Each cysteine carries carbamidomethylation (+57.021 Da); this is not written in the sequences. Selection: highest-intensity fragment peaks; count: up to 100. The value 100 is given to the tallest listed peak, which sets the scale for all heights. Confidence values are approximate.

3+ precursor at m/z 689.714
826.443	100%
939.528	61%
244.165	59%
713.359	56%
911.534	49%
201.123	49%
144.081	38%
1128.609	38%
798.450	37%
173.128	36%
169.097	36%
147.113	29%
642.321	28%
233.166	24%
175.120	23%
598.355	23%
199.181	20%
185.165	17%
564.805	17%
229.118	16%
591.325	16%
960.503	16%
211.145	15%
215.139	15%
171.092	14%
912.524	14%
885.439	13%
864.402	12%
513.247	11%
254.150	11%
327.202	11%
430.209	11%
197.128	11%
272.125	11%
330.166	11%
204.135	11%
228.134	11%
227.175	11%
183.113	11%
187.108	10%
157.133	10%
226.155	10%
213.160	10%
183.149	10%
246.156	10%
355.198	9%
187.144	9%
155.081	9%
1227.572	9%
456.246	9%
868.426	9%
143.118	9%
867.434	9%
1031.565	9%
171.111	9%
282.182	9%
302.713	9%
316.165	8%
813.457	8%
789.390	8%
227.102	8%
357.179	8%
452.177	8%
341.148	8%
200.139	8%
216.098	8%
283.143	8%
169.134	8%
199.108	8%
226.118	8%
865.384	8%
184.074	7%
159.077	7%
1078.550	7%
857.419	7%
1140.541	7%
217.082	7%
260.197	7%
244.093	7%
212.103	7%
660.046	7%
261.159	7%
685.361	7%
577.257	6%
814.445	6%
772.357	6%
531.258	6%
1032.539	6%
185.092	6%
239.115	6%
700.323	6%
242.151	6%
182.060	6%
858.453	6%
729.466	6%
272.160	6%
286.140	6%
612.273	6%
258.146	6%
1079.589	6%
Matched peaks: {"147.113": "y1 +K", "244.165": "y2 +P", "598.355": "y6", "813.457": "y8 +NT", "960.503": "y9 +F", "1031.565": "y10 +A", "1128.609": "y11 +P", "564.805": "y11^2", "642.321": "b6", "713.359": "b7 +A", "357.179": "b7^2", "826.443": "b8 +L", "939.528": "b9 +L", "226.155": "y2-18", "242.151": "y5-18^2", "685.361": "a7", "798.450": "a8", "911.534": "a9", "258.146": "int(SGI)", "282.182": "int(LPA)", "286.140": "int(EVG)", "316.165": "int(PAF)", "355.198": "int(PSGI)", "430.209": "int(PAFN)", "531.258": "int(PAFNT)"}
Peptide call: AREVGEALLPAFNTPSGIPK
Estimated confidence: 99%
Next best: n/a
Theoretical neutral mass: 2066.1160 Da
Share of listed intensity explained: 42%
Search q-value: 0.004
Source protein: Mannosyl-oligosaccharide 1,2-alpha-mannosidase mans-2 (mans-2, Q18788)
Residues: 251-270
Neutral mass: 2066.120 Da
Stretches of unproven order: A1-E6, N13-T14, P15-I18

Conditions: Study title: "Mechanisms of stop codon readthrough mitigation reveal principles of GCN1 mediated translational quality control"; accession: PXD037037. Organisms in this study: Caenorhabditis elegans and Homo sapiens. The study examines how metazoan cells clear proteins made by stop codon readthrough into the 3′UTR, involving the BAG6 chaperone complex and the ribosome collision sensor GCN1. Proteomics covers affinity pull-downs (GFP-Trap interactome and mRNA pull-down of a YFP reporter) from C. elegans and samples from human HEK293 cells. Cleaved with trypsin. Note that the data were acquired on Q Exactive HF with HCD fragmentation.